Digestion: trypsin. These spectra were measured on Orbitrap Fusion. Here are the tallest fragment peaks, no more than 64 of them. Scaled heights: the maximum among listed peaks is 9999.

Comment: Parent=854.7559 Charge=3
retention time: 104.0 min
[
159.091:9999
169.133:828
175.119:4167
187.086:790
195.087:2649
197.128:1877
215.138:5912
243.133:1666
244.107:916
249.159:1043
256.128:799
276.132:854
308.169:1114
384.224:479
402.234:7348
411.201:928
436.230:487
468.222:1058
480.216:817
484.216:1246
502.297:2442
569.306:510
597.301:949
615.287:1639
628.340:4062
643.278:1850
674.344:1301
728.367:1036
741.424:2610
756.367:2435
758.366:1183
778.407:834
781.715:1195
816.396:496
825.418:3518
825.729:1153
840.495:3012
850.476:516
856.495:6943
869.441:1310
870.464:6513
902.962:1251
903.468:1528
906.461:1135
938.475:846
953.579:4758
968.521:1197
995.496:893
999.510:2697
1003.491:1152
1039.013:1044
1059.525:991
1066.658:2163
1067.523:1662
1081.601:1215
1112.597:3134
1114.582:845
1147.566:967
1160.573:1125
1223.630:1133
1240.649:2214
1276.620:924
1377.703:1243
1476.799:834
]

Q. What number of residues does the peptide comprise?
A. 24 residues.

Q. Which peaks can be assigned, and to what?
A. 175.119 y1 | 502.297 y4 | 674.344 y6 | 870.464 y8 | 999.510 y9 | 1112.597 y10 | 1240.649 y11 | 1377.703 y12 | 902.962 y17²⁺ | 995.496 y19²⁺ | 1039.013 y20²⁺ | 1067.523 y21²⁺ | 1160.573 y22²⁺ | 243.133 b2 | 1223.630 y11-NH3 | 816.396 y15-NH3²⁺ | 411.201 b3-H2O | 468.222 b4-H2O | 215.138 a2 | 169.133 int(PV-CO) | 197.128 int(PV) | 244.107 int(WG) | 480.216 int(DVHQ) | 159.091 imm W | 903.468 y17²⁺ 13C

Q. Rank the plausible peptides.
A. EIWGSGQGVGDVHQIEPVGDLVDR (0.99)